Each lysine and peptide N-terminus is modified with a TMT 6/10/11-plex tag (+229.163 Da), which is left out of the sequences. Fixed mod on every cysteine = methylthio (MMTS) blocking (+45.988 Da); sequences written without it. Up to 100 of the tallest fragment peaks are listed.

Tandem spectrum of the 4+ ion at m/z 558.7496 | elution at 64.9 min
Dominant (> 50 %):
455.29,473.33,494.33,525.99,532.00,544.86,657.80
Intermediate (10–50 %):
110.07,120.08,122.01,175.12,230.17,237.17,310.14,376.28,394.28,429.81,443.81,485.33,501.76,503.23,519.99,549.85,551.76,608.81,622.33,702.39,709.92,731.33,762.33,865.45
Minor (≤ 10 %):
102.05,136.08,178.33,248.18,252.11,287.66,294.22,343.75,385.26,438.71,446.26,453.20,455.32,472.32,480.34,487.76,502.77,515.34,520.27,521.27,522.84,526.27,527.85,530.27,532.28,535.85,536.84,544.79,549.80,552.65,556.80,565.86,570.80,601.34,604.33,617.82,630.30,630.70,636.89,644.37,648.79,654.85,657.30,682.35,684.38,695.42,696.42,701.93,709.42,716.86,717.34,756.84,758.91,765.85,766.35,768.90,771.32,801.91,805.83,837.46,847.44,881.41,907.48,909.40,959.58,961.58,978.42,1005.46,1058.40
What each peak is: 102.05: imm(E) | 120.08: imm(F) | 230.17: intact tag | 237.17: y2^2+ | 310.14: int PPD | 376.28: y1 | 438.71: b5^2+ | 453.20: int PPEE | 455.29: b2-98 | 455.32: y2-18 | 473.33: y2 | 502.77: b7-98^2+ | 503.23: b6^2+ | 551.76: b7^2+ | 608.81: b9-98^2+ | 622.33: y3 | 648.79: b9-18^2+ | 657.80: b9^2+ | 682.35: b10-98^2+ | 731.33: b10^2+ | 756.84: b11-98^2+ | 771.32: y4 | 805.83: b11^2+ | 907.48: b6-98 | 1005.46: b6
Plausible peptides:
1. RS(ph)PPEEPPDFCCPK 99%
Modified residues: phosphorylation on S2 | Precursor error: +0.1 ppm | Intensity explained: 38% | Bond coverage: 8 of 13 | Measured neutral mass: 2230.969 Da

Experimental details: Biological source: Mus musculus. Experimental condition: strain: C57BL/6J; material: quadriceps muscle; extract: TiO2 phosphopeptide enrichment (acetyl-lysine flow-through); sex: male; mixed groups: young, aged, aged + Corylin, pooled reference. Enzyme used for proteolysis: trypsin. Analysis was carried out on Orbitrap Fusion Lumos.